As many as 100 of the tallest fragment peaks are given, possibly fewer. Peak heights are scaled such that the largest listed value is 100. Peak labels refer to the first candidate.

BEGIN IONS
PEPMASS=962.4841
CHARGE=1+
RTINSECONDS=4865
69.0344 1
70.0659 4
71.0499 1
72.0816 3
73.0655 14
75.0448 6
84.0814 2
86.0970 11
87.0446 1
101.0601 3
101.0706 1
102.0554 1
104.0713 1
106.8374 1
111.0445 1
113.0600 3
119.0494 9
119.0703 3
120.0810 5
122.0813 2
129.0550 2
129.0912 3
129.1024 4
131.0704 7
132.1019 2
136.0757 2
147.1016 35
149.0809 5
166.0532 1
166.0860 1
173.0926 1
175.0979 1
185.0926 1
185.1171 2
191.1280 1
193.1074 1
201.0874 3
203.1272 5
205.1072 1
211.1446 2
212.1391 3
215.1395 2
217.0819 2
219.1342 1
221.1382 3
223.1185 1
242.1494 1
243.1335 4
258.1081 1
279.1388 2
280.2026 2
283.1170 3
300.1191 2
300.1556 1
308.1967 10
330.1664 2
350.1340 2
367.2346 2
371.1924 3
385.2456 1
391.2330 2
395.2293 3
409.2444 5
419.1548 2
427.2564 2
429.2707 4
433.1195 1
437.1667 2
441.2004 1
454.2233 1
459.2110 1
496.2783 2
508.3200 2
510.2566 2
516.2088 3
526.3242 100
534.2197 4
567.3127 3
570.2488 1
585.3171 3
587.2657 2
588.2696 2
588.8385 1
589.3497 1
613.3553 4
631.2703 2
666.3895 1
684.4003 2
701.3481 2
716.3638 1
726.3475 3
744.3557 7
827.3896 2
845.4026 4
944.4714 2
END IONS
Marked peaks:
219.13,y2 +TV
429.27,y4 +PI
526.32,y5 +P
613.36,y6 +S
350.13,b3 +SDF
437.17,b4 +S
534.22,b5 +P
631.27,b6 +P
744.36,b7 +I
845.40,b8 +T
419.15,b4-H2O
516.21,b5-H2O
726.35,b7-H2O
827.39,b8-H2O
716.36,a7
944.47,p-H2O
185.09,int SP
211.14,int PI
215.14,int IT
308.20,int PPI
395.23,int SPPI
409.24,int PPIT
70.07,immonium P
72.08,immonium V
86.10,immonium L/I
120.08,immonium F
Peptide: SDFSPPITV
Confidence: 99%
Formula: C44H67N9O15
Calculated mass: 961.4757 Da
Error: +1.2 ppm
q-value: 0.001
Protein match: Palmitoyltransferase ZDHHC7 (ZDHHC7, Q9NXF8)
Position in protein: 209-217
Taxon: Homo sapiens
Residues the ladder does not order: S1-F3

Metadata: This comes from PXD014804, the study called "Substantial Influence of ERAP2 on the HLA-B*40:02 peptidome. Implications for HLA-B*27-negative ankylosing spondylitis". Taxon: Homo sapiens. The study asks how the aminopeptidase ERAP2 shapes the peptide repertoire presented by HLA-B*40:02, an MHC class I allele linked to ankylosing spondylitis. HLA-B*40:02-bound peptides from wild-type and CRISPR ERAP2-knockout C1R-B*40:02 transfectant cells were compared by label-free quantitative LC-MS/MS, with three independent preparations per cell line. The sample: strain: HMy2.C1R transfected with HLA-B*40:02; material: B lymphoblastoid cells; extract: HLA class I-bound peptides (W6/32 immunoaffinity, acid elution). Protease treatment was omitted before the peptides were measured. Instrument = Q Exactive; fragmentation = HCD.